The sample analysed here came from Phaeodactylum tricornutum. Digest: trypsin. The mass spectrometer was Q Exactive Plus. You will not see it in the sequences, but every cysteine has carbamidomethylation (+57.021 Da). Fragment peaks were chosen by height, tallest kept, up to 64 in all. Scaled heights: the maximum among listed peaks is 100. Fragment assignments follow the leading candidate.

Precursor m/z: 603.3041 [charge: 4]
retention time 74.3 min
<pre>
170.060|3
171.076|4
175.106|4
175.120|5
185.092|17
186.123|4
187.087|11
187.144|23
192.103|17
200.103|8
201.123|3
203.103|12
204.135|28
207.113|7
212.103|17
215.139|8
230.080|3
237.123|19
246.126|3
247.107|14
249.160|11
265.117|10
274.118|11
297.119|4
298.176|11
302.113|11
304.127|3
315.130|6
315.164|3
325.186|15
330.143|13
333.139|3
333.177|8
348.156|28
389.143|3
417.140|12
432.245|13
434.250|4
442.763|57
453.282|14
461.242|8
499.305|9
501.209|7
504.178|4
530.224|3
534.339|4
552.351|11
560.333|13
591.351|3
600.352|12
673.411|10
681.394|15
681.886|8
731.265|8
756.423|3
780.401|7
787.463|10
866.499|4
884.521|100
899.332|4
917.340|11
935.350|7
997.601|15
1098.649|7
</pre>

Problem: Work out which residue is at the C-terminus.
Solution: It is lysine (K).

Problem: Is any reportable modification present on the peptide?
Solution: No, nothing to report.

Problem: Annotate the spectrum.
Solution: 175.106 -> internal-TT-CO | 185.092 -> internal-TT-H2O | 186.123 -> y2-H2O | 187.144 -> internal-TL-CO | 203.103 -> internal-TT | 204.135 -> y2 | 212.103 -> internal-PN | 215.139 -> internal-TL | 237.123 -> internal-YT-CO | 247.107 -> internal-YT-H2O | 265.117 -> internal-YT | 274.118 -> internal-SW | 302.113 -> internal-WD | 315.130 -> b4-H2O | 315.164 -> y3-H2O | 325.186 -> internal-LPN | 333.139 -> b4 | 333.177 -> y3 | 389.143 -> internal-SWD | 417.140 -> internal-WDD | 432.245 -> y4 | 434.250 -> y8-NH3^2+ | 442.763 -> y8^2+ | 453.282 -> internal-PNLK | 499.305 -> y9^2+ | 501.209 -> b5-H2O | 530.224 -> internal-DDWL | 552.351 -> internal-PNLKV | 560.333 -> y5 | 591.351 -> y11-H2O^2+ | 600.352 -> y11^2+ | 681.394 -> internal-PNLKVE | 681.886 -> y12^2+ | 731.265 -> b7-H2O | 787.463 -> y7 | 866.499 -> y8-H2O | 884.521 -> y8 | 917.340 -> b8-H2O | 935.350 -> b8 | 997.601 -> y9 | 1098.649 -> y10

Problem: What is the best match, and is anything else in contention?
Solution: SGTSWDDWLYTTLPNLKVEGK
ID confidence: 99%

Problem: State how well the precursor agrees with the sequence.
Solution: The calculated value is m/z 603.3036, and the resulting error is +0.9 ppm.